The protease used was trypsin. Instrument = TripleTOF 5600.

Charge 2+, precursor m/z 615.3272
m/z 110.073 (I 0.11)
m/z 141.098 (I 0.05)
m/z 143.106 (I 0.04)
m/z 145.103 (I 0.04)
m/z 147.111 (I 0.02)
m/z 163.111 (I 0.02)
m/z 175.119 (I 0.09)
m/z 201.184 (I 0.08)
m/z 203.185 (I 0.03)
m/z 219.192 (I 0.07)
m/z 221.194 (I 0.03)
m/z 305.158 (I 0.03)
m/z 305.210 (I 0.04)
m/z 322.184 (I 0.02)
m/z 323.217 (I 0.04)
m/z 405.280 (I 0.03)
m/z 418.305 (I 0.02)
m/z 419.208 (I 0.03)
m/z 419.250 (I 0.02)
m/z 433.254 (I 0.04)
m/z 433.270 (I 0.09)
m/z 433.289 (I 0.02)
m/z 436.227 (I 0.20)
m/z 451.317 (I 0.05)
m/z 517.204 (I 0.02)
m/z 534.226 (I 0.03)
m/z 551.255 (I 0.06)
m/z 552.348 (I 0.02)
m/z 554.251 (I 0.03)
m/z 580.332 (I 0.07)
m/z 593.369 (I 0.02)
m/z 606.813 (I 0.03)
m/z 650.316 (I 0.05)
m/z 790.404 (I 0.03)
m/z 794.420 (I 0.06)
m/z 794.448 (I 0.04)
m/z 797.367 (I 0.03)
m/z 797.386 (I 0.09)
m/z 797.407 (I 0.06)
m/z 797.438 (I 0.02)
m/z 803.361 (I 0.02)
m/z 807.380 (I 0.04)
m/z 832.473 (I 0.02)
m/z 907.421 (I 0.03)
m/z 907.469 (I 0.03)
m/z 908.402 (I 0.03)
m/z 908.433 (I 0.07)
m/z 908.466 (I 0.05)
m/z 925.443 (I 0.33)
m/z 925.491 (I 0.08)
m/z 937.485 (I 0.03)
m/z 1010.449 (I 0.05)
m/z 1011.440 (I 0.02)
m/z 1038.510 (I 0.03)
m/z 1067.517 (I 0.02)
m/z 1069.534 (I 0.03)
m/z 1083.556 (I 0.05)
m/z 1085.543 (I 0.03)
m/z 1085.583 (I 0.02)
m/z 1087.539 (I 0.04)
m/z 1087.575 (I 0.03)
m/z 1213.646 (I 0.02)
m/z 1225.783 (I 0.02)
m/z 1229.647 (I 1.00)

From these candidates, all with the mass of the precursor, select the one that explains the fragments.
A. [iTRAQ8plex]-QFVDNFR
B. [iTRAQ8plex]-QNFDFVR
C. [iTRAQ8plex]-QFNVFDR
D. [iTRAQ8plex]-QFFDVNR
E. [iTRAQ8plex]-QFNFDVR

Candidate A: [iTRAQ8plex]-QFVDNFR.

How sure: firm, 99%
Annotation:
m/z 1229.647: precursor
m/z 436.227: y3
m/z 433.270: b1
m/z 797.386: y6
m/z 175.119: y1
m/z 580.332: b2
m/z 551.255: y4
m/z 650.316: y5
m/z 908.466: b5
m/z 305.210: tag ion
m/z 794.448: b4
m/z 305.158: y2-NH3
m/z 419.208: y3-NH3
m/z 1038.510: b6-NH3
m/z 606.813: precursor-NH3 2+
m/z 405.280: a1
m/z 534.226: y4-NH3
m/z 552.348: a2
m/z 322.184: y2